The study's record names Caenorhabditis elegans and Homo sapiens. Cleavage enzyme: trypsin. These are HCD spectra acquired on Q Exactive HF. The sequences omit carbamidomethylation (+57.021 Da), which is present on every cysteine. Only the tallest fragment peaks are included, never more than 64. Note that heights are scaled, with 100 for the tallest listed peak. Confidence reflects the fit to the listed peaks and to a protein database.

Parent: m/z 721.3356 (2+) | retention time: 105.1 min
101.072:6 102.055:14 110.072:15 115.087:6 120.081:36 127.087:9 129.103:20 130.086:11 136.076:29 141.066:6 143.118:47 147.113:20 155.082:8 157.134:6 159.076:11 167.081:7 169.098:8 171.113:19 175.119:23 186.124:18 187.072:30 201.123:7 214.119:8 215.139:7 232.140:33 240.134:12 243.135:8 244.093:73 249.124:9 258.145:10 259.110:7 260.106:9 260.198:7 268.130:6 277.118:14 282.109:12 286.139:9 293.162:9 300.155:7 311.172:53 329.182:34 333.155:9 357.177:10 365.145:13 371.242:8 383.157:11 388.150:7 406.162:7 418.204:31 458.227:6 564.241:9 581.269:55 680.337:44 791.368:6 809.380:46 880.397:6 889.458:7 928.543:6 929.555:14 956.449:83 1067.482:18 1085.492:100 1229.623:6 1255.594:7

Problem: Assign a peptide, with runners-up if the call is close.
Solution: AN[Deamidated]GIEFEVYGEGR
Confidence: 98%
Other candidates: none found

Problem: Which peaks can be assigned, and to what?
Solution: immonium E (102.055); immonium F (120.081); immonium Y (136.076); internal GI-CO (143.118); a2 (159.076); internal GI (171.113); y1 (175.119); b2 (187.072); internal IE-CO (215.139); y2 (232.140); internal IE (243.135); b3 (244.093); internal EF-CO (249.124); internal EF-H2O (259.110); internal EF (277.118); internal N[Deamidated]GI (286.139); internal GIE (300.155); a4 (329.182); b4 (357.177); internal EFE-H2O (388.150); internal EFE (406.162); y4 (418.204); y5-NH3 (564.241); y5 (581.269); y6 (680.337); y7-H2O (791.368); y7 (809.380); y8 (956.449); y9-H2O (1067.482); y9 (1085.492); y11 (1255.594)

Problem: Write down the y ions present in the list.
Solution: y1, y2, y4, y5, y6, y7, y8, y9 and y11.

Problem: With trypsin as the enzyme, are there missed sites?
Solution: No, none.

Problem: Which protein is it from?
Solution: Lipoprotein (C01G6.3, Q17572, Caenorhabditis elegans), residues 24 to 36.